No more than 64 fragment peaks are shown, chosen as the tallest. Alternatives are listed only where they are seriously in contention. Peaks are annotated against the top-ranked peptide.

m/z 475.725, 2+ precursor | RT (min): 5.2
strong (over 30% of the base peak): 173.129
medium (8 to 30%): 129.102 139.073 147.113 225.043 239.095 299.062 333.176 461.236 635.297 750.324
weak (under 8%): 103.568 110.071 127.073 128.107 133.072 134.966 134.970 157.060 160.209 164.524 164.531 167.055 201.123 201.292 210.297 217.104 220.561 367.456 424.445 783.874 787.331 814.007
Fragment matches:
y(1) +K 147.113
y(3) +GE 333.176
y(5) +GA 461.236
y(7) +SS 635.297
y(8) +D 750.324
b(2) +SL 201.123
y(1)-H2O 129.102
a(2) 173.129
Proposed sequence: SLDSSGAGEK
Match probability: 0.99
Modifications: none
Elemental formula: C37H63N11O18
Matched intensity: 50%
Species: Mus musculus
Observed mass: 949.435 Da
Stretches of unproven order: S1-L2, G6-A7, G8-E9

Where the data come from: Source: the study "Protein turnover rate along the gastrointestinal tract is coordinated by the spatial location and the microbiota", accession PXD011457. The material is from Mus musculus. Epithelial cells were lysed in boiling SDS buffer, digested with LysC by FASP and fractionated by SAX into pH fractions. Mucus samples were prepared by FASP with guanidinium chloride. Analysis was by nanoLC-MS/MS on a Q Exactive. Recorded for this sample: fraction: SAX fraction pH 3. Fragmentation type: HCD.